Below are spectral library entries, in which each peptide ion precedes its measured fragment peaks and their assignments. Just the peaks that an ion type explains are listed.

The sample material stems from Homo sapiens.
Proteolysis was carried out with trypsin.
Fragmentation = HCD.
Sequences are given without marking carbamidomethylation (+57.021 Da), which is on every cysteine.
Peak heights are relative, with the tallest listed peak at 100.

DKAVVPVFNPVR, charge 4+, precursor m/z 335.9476
120.081; 14 (immonium F)
169.134; 56 (internal VP-CO)
175.120; 13 (y1)
186.124; 23 (y3²⁺)
197.129; 27 (internal VP)
226.119; 9 (b2-H2O)
244.130; 5 (b2)
262.119; 5 (internal FN)
274.188; 13 (y2)
297.157; 7 (b3-H2O)
299.209; 5 (internal KAV)
305.682; 1 (b6²⁺)
315.167; 9 (b3)
344.197; 6 (internal PVF)
354.212; 5 (y3-NH3)
371.241; 35 (y3)
386.241; 9 (a4)
396.225; 6 (b4-H2O)
397.208; 7 (b4-NH3)
406.229; 5 (y7-NH3²⁺)
414.235; 100 (b4)
458.241; 7 (internal PVFN)
468.262; 1 (y4-NH3)
485.282; 15 (y4)
513.304; 9 (b5)
615.327; 3 (y5-NH3)
632.353; 83 (y5)
709.426; 7 (b7)
731.419; 24 (y6)
Est. probability: 0.99